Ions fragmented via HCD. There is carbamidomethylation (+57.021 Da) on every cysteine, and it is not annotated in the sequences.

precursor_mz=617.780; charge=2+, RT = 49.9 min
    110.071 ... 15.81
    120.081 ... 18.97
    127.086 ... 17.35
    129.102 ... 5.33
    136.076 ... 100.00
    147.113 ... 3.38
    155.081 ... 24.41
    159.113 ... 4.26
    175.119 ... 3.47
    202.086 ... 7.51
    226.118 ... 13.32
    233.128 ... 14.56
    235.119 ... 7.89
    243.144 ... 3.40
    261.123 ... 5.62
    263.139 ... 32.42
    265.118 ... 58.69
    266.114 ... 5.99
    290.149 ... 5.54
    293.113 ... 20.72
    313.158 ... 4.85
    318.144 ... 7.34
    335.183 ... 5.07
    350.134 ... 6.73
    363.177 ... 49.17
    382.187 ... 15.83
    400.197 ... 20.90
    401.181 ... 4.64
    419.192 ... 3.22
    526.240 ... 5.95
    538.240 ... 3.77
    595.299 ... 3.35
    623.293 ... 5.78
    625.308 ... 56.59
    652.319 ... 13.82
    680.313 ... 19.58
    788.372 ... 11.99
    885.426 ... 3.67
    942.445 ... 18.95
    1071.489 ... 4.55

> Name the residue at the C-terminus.
That is phenylalanine (F).

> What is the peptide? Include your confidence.
YEGPYPQHPF
Estimated confidence: very high, 99%

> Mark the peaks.
136.076: immonium Y | 265.118: a2 | 625.308: y5 | 363.177: PQH internal | 263.139: y2 | 155.081: GP internal | 400.197: y3 | 293.113: b2 | 120.081: immonium F | 942.445: y8 | 127.086: GP-CO internal | 382.187: y3-H2O | 110.071: immonium H | 233.128: PY-CO internal | 226.118: PQ internal | 788.372: y6 | 235.119: HP internal | 318.144: GPY internal | 350.134: b3 | 526.240: YPQH internal | 623.293: PYPQH internal | 261.123: PY internal | 313.158: y5²⁺ | 1071.489: y9 | 885.426: y7

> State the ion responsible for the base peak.
The identity of the m/z 136.076 peak is immonium Y: the immonium ion of tyrosine.

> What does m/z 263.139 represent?
The ion at m/z 263.139 is y2, corresponding to the last 2 residues (PF), charge 1+.

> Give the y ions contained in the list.
y2, y3, y5, y6, y7, y8 and y9.

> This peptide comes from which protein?
Interphotoreceptor matrix proteoglycan 2 (IMPG2, Q9BZV3), residues 1173 to 1182.